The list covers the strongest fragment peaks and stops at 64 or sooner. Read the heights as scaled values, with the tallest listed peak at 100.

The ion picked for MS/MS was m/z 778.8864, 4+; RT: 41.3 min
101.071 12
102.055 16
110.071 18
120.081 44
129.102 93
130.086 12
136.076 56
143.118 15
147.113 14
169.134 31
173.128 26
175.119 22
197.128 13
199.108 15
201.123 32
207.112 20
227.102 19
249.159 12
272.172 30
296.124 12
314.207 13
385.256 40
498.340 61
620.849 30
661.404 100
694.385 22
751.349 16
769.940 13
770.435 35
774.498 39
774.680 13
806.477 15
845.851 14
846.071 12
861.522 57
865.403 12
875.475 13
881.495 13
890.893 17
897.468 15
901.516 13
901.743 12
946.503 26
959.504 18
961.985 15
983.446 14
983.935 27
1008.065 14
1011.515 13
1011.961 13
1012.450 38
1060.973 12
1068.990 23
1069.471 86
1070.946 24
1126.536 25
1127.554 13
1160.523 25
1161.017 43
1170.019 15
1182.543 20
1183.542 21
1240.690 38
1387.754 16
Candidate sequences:
1. SFDGNGNYAVGISDQSIFPEIELDQIKR, probability 60%
2. FGGFGRQDVSM[Oxidation]PHFTDGDGNLSLYLLPR, probability 20%
3. something else, probability 20%
Measured neutral mass: 3111.516 Da
Labelled peaks, taking the likeliest candidate:
immonium Q: 101.071
immonium E: 102.055
immonium F: 120.081
immonium Y: 136.076
y1: 175.119
a2: 207.112
y10(2+): 620.849
y11(2+): 694.385
y7: 901.516
y16(2+): 959.504
y10: 1240.690
y11: 1387.754

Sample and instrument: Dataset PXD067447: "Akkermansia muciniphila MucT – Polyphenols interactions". Material from Akkermansia muciniphila ATCC BAA-835 was analysed. Experimental condition: strain: MucT (ATCC BAA-835); material: cells; medium: basal medium; treatment: vehicle control; time: 21 h. The enzyme used for digestion was trypsin. For these measurements the instrument was Orbitrap Exploris 480 and fragmentation was done by HCD.